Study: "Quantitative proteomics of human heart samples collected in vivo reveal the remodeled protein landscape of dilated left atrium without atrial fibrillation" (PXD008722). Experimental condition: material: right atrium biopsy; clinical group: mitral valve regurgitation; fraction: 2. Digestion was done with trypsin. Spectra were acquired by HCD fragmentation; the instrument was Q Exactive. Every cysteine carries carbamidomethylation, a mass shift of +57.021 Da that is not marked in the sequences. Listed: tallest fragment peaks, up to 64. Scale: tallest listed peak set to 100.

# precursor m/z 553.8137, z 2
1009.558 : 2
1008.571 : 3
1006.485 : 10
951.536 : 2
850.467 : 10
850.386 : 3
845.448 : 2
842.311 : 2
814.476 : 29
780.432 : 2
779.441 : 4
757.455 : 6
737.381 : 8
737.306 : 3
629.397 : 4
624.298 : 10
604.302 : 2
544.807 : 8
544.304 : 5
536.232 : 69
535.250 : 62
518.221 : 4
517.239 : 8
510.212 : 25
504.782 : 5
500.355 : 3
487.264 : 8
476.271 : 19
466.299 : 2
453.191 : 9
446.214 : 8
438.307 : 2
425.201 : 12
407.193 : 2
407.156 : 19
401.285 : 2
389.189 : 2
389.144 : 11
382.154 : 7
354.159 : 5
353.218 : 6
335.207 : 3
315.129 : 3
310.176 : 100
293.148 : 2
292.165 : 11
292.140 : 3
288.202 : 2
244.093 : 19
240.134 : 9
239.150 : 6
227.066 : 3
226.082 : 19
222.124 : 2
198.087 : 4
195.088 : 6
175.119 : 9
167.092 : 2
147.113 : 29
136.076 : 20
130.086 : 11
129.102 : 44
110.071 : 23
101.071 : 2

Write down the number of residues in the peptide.
9 residues long.

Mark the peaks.
y_2 (310.176), y_4-NH3 (536.232), y_4-H2O (535.250), y_1-H2O (129.102), y_1 (147.113), imm(Y) (136.076), QDY internal (407.156), QD internal (244.093), y_3 (425.201), y_1-NH3 (130.086), y_2-H2O (292.165), y_5 (624.298), y_7 (850.467), b_2-NH3 (240.134), y_6 (737.381), parent-H2O++ (544.807), b_3-NH3 (353.218), b_2-H2O (239.150), b_7-H2O (779.441), AQD internal (315.129), y_2-NH3 (293.148), y_3-H2O (407.193), b_4-NH3 (466.299), a_1 (101.071)

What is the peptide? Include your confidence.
{"QKLIAQDYK": "99%"}

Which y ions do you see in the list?
y1, y2, y3, y5, y6 and y7.